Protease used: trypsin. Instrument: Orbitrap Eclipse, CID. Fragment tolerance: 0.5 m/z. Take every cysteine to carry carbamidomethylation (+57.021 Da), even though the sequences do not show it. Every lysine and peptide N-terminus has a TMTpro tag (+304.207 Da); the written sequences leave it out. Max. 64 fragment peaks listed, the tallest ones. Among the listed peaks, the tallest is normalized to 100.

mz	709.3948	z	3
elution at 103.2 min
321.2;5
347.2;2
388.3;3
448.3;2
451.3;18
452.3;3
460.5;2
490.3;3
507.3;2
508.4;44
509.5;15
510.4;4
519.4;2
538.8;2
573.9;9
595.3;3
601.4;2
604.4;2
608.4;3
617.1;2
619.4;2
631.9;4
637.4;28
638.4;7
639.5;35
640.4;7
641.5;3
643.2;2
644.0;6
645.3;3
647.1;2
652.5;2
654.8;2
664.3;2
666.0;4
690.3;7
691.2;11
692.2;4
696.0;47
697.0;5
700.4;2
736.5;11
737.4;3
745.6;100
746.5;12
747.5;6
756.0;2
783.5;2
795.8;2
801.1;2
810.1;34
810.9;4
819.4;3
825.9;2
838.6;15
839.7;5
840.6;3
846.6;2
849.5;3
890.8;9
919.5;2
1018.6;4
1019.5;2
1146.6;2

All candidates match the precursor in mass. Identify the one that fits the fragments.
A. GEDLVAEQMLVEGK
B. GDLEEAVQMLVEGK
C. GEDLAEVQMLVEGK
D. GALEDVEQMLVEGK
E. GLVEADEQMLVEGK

B fits best. Count the b and y ions that match: 10 for A, 12 for B, 10 for C, 9 for D and 9 for E.

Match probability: 99%
Annotation: y(1) = 451.3, y(1)+i = 452.3, y(2)-H2O = 490.3, y(2) = 508.4, y(2)+i = 509.5, b(8)^2 = 573.9, y(8)^2 = 604.4, y(3) = 637.4, y(3)+i = 638.4, b(9)^2 = 639.5, b(10)^2 = 696.0, y(4) = 736.5, y(4)+i = 737.4, b(11)^2 = 745.6, b(12)^2 = 810.1, b(13)^2 = 838.6, y(5) = 849.5, b(7) = 1018.6, b(7)+i = 1019.5, b(8) = 1146.6